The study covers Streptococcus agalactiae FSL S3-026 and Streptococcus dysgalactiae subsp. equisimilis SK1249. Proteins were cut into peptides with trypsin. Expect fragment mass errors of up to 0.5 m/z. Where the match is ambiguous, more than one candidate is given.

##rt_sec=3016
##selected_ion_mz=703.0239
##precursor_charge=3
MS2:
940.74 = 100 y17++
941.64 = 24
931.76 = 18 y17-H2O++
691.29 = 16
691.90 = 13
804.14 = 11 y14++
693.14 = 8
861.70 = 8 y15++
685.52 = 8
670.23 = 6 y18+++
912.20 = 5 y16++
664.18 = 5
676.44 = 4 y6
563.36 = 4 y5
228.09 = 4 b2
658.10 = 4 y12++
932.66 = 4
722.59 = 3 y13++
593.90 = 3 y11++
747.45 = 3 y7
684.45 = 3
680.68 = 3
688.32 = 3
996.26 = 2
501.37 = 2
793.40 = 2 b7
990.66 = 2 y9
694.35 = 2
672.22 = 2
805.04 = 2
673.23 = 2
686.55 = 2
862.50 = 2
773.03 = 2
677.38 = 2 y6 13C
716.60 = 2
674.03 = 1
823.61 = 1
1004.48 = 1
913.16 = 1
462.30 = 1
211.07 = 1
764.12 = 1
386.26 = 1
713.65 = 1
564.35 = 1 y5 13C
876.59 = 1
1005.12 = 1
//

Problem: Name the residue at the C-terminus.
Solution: K, that is, lysine.

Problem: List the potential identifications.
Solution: VQGTDYEKPVNEAITSVEK
Posterior probability: 0.99

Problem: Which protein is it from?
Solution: Protein B (P09879, Streptococcus agalactiae), residues 39 to 57; it is shared, with other genes numbering 5.

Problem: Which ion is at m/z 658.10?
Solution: The peak at m/z 658.10 is assigned to y12++, which represents the last 12 residues (KPVNEAITSVEK), charge 2+.